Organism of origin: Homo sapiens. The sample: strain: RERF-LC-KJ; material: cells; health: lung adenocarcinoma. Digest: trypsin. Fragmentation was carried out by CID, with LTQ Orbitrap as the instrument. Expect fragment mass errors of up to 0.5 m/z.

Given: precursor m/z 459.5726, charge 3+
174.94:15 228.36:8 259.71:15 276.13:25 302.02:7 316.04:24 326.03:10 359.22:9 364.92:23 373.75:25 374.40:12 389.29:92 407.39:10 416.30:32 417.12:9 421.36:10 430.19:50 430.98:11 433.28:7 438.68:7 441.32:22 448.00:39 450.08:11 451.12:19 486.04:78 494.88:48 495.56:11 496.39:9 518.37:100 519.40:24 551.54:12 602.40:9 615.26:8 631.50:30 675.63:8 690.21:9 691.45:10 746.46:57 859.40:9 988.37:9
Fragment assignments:
mz,ion
174.94,y1
259.71,y4++
276.13,y2
316.04,b6++ or y5++
364.92,b7-H2O++ or y6-H2O++
373.75,b7++ or y6++
389.29,y3
421.36,b8-H2O++
430.19,b8++
486.04,b9-H2O++
494.88,b9++
518.37,y4
519.40,y4 isotope
551.54,b10++
631.50,y5
746.46,y6 or b7
859.40,b8
988.37,b9
Best match: KGESQTDIEITR
Est. probability: 90%
Could also be: KM(+15.99)IEDLQNELK (5%)
Mods: none
Molecular formula: C56H97N17O23
Bond coverage: 5 of 11